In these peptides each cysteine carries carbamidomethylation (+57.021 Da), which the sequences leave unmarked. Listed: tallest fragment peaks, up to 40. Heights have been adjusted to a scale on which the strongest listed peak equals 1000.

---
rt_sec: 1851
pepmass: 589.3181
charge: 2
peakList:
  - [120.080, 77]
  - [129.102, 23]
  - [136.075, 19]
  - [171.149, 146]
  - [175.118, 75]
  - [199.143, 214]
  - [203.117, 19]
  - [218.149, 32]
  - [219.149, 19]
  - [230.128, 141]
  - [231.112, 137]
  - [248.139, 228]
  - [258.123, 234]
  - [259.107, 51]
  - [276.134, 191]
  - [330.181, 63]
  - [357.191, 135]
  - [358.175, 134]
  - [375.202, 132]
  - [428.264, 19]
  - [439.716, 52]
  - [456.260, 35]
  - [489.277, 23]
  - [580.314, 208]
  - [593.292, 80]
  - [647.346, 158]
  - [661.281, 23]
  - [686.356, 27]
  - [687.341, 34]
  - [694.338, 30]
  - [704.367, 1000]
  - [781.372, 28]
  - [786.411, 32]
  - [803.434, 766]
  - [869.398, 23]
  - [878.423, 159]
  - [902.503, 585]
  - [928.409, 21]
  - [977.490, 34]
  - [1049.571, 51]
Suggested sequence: QFVVGGTNSIR
Confidence: near certain
Theoretical neutral mass: 1176.6251 Da
Error: -2.9 ppm
Share of listed intensity explained: 76%
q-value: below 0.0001
Protein match: Surface antigen (D15) (Fjoh_1900, A5FIP1)
Residues: 619-629
Interpreted peaks: 175.118 [y1], 489.277 [y4], 647.346 [y6], 704.367 [y7], 803.434 [y8], 902.503 [y9], 1049.571 [y10], 276.134 [b2], 375.202 [b3], 686.356 [y7-H2O], 687.341 [y7-NH3], 786.411 [y8-NH3], 258.123 [b2-H2O], 259.107 [b2-NH3], 357.191 [b3-H2O], 358.175 [b3-NH3], 456.260 [b4-H2O], 248.139 [a2], 580.314 [precursor-H2O²⁺], 120.080 [imm. F]
Probable co-eluting peptide: VVVPSTPYDAK/2 at m/z 588.32, with 199.143 [b2], 218.149 [y2], 593.292 [y5], 694.338 [y6], 781.372 [y7], 878.423 [y8], 977.490 [y9]

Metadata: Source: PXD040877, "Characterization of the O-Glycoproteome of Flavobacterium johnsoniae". Taxon: Flavobacterium johnsoniae UW101. Sample details: strain: UW101; extract: SDS-PAGE gel bands, trypsin digest. Protease: trypsin. Note that the instrument was Orbitrap Fusion Lumos.